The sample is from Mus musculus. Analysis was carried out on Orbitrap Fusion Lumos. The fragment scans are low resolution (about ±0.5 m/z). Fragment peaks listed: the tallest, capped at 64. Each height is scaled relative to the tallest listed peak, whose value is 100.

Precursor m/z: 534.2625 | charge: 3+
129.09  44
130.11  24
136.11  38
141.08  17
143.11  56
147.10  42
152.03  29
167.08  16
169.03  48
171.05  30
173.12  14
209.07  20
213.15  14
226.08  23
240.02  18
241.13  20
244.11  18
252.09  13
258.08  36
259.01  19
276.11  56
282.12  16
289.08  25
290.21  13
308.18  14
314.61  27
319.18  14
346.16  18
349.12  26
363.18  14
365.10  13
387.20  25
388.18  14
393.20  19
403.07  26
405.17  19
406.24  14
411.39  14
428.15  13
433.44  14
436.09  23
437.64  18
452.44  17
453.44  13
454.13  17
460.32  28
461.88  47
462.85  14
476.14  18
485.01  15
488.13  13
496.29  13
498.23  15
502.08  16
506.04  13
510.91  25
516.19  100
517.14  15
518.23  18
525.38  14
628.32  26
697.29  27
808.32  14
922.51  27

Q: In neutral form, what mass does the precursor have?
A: 1599.766 Da = 3 × (m/z − 1.00728).

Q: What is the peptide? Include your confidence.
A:
1. AVEPALPQS(+79.97)PAGGAGAK (99%)

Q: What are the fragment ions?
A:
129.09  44 y(1)-H2O
130.11  24 ?
136.11  38 ?
141.08  17 ?
143.11  56 a(2)
147.10  42 y(1)
152.03  29 ?
167.08  16 ?
169.03  48 ?
171.05  30 b(2)
173.12  14 ?
209.07  20 ?
213.15  14 ?
226.08  23 ?
240.02  18 ?
241.13  20 ?
244.11  18 ?
252.09  13 ?
258.08  36 ?
259.01  19 ?
276.11  56 ?
282.12  16 b(3)-H2O
289.08  25 ?
290.21  13 ?
308.18  14 ?
314.61  27 y(8)²⁺
319.18  14 ?
346.16  18 y(4)
349.12  26 ?
363.18  14 ?
365.10  13 ?
387.20  25 ?
388.18  14 ?
393.20  19 ?
403.07  26 ?
405.17  19 ?
406.24  14 ?
411.39  14 ?
428.15  13 ?
433.44  14 ?
436.09  23 ?
437.64  18 ?
452.44  17 ?
453.44  13 ?
454.13  17 ?
460.32  28 y(6)
461.88  47 y(11)-H3PO4²⁺ or y(10)²⁺
462.85  14 ?
476.14  18 ?
485.01  15 ?
488.13  13 ?
496.29  13 ?
498.23  15 ?
502.08  16 ?
506.04  13 ?
510.91  25 y(11)²⁺
516.19  100 ?
517.14  15 ?
518.23  18 y(12)-H3PO4²⁺
525.38  14 ?
628.32  26 y(8) or b(13)²⁺
697.29  27 ?
808.32  14 ?
922.51  27 y(11)-H3PO4

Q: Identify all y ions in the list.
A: y1, y4, y6, y8 and y11.

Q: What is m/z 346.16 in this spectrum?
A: m/z 346.16 = y(4); the last 4 residues (AGAK), charge 1+.